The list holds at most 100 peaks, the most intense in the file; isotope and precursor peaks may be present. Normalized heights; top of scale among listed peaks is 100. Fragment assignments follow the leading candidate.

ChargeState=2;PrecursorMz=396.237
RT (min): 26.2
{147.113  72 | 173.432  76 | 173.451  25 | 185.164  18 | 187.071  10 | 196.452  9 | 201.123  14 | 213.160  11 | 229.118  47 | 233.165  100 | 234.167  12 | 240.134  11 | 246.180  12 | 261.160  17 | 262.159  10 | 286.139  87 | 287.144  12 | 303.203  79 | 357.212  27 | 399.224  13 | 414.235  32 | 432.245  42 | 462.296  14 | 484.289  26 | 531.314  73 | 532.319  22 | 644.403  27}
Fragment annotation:
m/z 147.113: y1
m/z 246.180: y2
m/z 303.203: y3
m/z 432.245: y4
m/z 531.314: y5
m/z 644.403: y6
m/z 261.160: b2
m/z 414.235: y4-H2O
m/z 233.165: a2
m/z 185.164: internal LV-CO
m/z 187.071: internal EG
m/z 201.123: internal VE-CO
m/z 213.160: internal LV
m/z 229.118: internal VE
m/z 286.139: internal VEG
m/z 399.224: internal LVEG
m/z 234.167: a2+i
m/z 287.144: internal VEG+i
m/z 532.319: y5+i
Best hit: FLVEGVK
Est. probability: 99%
Modified residues: none | Formula: C38H62N8O10 | Calculated monoisotopic mass: 790.4589 Da | Bonds covered: 6 of 6 | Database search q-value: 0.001 | Source protein: Rna-binding protein (CD630_13110, W8W0T8) | Protein positions: 62-68 | Species: Clostridioides difficile | Observed mass: 790.459 Da | Residues whose order the peaks leave open: none

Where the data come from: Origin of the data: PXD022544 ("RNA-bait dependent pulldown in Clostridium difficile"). This sample is of Clostridioides difficile 630 origin. The sample: strain: 630; material: cell lysate; extract: RNA-bait pull-down eluate (streptavidin beads). Proteins were subjected to digestion with trypsin. Peptides were fragmented with HCD and the spectra were recorded on Orbitrap Fusion.